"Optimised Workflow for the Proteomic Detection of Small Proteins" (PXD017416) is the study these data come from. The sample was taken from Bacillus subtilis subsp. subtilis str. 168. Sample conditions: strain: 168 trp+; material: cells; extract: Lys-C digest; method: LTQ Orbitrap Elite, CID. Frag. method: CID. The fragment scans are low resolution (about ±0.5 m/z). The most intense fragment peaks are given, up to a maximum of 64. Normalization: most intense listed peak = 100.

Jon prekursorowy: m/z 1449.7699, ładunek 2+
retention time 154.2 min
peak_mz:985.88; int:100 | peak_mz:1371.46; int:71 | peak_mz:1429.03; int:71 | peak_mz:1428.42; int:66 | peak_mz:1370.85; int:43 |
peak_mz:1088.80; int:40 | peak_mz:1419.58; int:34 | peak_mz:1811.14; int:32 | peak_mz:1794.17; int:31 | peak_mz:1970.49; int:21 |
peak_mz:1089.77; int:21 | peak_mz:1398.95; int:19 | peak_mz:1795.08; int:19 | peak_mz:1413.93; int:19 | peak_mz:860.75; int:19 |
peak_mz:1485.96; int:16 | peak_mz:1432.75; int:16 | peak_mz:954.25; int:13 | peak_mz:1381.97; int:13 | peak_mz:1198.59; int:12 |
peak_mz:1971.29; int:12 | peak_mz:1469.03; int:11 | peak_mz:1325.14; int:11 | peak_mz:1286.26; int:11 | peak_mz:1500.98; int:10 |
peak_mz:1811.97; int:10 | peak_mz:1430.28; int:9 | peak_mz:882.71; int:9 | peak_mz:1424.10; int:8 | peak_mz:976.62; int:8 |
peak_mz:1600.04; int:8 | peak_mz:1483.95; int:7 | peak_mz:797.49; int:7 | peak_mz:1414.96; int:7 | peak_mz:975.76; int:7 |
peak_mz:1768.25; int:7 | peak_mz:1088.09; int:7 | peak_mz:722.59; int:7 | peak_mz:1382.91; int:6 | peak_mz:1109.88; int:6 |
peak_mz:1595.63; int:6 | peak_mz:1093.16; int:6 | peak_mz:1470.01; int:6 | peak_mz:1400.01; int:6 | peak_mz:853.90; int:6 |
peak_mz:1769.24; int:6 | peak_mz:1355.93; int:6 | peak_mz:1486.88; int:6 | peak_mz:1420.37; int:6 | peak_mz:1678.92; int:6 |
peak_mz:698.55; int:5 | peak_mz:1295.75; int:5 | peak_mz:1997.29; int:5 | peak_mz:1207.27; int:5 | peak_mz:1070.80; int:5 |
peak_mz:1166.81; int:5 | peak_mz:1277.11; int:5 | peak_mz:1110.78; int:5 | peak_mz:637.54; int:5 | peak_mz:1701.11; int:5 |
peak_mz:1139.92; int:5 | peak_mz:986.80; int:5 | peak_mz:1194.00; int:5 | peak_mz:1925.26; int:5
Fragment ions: y8 860.75, y9 +D 975.76, y10 +I 1088.80, y13 +PLD 1413.93, y14 +S 1500.98, y15 +V 1600.04, y16 +T 1701.11, y18 +LR 1970.49, y18^2 985.88, y26^2 1370.85, b13 1398.95, b14 +S 1485.96, b17 +PLD 1811.14, y10-H2O 1070.80, y14-NH3 1483.95, b13-NH3 1381.97, b14-NH3 1469.03, b17-NH3 1794.17, b11 or y22-NH3^2 1198.59, y10 iso1 1089.77, b13-NH3 iso1 1382.91, b13 iso1 1400.01, y13 iso1 1414.96, b14-NH3 iso1 1470.01, b14 iso1 1486.88, b17-NH3 iso1 1795.08, b17 iso1 1811.97
Top candidate: [Carbamyl]-DGISAEVVDLRTVSPLDIDTIIASVEK
Confidence in the match: very low
Alternatives: none
Measured neutral mass: 2897.525 Da